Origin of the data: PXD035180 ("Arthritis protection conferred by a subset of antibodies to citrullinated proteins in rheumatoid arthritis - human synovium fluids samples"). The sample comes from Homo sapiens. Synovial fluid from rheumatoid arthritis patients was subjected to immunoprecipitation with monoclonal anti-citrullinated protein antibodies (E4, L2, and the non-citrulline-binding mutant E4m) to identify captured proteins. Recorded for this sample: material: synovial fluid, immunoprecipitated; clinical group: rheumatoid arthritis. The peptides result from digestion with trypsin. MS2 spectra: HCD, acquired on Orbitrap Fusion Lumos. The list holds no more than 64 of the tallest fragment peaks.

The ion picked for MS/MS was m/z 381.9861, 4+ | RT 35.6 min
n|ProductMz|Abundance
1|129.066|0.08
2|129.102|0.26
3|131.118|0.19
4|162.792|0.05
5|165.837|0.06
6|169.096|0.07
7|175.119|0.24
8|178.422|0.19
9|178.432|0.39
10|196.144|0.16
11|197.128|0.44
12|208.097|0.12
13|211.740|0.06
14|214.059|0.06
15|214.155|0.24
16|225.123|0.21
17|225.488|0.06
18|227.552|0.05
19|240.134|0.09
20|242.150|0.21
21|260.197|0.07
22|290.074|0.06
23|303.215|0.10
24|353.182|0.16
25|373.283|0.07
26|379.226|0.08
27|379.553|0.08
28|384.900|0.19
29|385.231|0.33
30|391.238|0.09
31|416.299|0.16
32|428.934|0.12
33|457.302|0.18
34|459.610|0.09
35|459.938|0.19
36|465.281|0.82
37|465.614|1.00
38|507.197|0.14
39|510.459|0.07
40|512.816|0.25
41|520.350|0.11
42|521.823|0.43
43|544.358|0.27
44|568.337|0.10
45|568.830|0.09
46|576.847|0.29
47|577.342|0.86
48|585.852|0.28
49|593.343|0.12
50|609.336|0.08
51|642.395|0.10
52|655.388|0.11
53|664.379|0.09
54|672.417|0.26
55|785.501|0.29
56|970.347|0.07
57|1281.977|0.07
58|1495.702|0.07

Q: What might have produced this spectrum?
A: IQIQEKLQQLKR (prob. 99%)

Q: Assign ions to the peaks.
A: 175.12 y1, 214.16 a2, 225.12 b2-NH3, 242.15 b2, 303.22 y2, 416.30 y3, 457.30 y7++, 465.28 b4-H2O, 512.82 y8-H2O++, 521.82 y8++, 544.36 y4, 576.85 y9-H2O++, 577.34 y9-NH3++, 585.85 y9++, 642.40 y10++, 655.39 y5-NH3, 672.42 y5, 785.50 y6

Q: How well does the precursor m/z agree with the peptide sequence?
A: +0.3 ppm, based on a calculated m/z of 381.9860.

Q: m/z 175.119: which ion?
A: mz=175.119; ion=y1; description=the last residue (R), charge 1+

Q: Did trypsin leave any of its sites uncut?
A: missed=2; after K6 and K11.